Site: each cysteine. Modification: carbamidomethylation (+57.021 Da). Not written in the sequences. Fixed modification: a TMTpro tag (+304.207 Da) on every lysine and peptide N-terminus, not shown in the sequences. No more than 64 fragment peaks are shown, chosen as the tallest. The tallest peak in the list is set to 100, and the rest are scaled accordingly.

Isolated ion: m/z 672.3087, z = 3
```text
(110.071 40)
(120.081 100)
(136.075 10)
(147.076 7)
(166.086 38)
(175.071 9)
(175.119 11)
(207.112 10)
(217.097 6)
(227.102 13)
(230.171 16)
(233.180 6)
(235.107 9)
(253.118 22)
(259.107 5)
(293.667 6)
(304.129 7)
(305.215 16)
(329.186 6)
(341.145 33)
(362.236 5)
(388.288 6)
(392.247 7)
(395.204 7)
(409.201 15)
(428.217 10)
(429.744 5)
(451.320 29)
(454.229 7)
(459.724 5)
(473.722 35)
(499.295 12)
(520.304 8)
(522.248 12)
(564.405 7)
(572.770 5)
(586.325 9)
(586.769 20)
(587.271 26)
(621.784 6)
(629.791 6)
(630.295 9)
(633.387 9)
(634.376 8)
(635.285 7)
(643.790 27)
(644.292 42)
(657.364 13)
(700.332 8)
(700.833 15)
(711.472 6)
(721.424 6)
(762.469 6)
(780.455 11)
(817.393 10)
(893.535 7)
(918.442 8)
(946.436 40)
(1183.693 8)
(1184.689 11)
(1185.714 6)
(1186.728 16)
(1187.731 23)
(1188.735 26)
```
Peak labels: 110.071: immonium H; 120.081: immonium F; 147.076: SS-CO internal; 166.086: y1; 175.071: SS internal; 227.102: EP internal; 235.107: y2-H2O; 253.118: y2; 293.667: b3 2+; 305.215: cleaved tag; 329.186: b4 2+; 341.145: PEN internal; 362.236: b1; 409.201: b5 2+; 454.229: PENL internal; 473.722: b6 2+; 499.295: b2; 522.248: b7 2+; 586.325: b3; 586.769: b8 2+; 587.271: b8 2+ isotope; 643.790: b9 2+; 644.292: b9 2+ isotope; 657.364: b4; 700.332: b10 2+; 817.393: b5; 918.442: a6; 946.436: b6
Plausible peptides:
1. GHSACEPENLEFSSF	99%
Modified residues: only the fixed ones; Calculated mass: 2013.9063 Da; Precursor mass error: -1.0 ppm; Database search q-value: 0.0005; Organism: Homo sapiens; Measured neutral mass: 2013.904 Da; Peptide ends: one end was not made by the enzyme; Order not shown by the fragments: E11-S13

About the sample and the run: Derived from Homo sapiens. The sample: material: cells. Digestion protease: trypsin. Peptides were fragmented with HCD.